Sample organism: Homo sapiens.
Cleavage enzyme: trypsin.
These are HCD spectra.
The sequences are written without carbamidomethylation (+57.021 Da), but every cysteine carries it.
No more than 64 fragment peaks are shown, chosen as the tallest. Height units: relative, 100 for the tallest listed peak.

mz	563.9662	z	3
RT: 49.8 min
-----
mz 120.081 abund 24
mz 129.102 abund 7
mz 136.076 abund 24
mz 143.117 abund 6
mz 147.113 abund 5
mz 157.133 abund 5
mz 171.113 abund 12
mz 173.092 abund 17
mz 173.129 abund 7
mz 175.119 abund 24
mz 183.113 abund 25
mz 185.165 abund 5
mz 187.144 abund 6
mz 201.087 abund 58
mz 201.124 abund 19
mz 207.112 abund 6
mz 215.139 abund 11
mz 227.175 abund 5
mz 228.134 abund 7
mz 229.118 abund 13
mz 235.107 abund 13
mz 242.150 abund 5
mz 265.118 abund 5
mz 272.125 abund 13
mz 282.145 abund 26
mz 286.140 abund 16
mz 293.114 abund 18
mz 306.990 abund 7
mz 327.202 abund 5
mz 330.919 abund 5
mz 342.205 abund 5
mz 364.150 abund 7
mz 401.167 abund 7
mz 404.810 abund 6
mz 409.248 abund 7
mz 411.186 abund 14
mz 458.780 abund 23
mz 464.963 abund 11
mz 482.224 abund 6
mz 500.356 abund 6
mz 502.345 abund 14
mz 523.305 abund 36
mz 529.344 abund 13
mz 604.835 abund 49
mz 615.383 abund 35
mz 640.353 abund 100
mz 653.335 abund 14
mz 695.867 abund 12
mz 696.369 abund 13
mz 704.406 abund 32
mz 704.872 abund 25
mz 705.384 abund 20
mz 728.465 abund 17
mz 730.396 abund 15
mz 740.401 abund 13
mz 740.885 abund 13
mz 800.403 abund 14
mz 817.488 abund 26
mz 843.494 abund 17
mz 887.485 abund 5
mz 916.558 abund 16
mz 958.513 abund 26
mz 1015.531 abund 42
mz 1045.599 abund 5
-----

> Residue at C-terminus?
Arginine, R.

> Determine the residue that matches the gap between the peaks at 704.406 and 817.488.
It works out to 113.082, which fits leucine or isoleucine (L/I) (residue mass 113.084).

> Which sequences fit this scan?
[Gln->pyro-Glu]-QVAEAYEVLSDAKKR
Posterior probability: 0.99

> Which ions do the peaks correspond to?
{"y1+": 175.119, "y4+": 502.345, "y6+": 704.406, "y7+": 817.488, "y7++": 409.248, "y8+": 916.558, "y8++": 458.780, "y9+": 1045.599, "y9++": 523.305, "y10++": 604.835, "y11++": 640.353, "y12++": 704.872, "b3+": 282.145, "b4+": 411.186, "b5+": 482.224, "y12-H2O++": 695.867, "b3-NH3+": 265.118, "a2+": 183.113, "int VA-CO": 143.117, "int VA": 171.113, "int AE-CO": 173.092, "int LS-CO": 173.129, "int AE": 201.087, "int LS": 201.124, "int AY-CO": 207.112, "int EV": 229.118, "int AY": 235.107, "int AEA": 272.125, "int YE": 293.114, "int EVL": 342.205, "int EAY": 364.150, "imm Y": 136.076, "y12-H2O++ iso1": 696.369}

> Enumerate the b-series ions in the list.
b3, b4 and b5.

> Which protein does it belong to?
DnaJ homolog subfamily B member 6 (DNAJB6, O75190), residues 48 to 62; it is shared, with other genes numbering 1.

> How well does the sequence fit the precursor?
The m/z calculates to 563.9651, so the error is +2.0 ppm.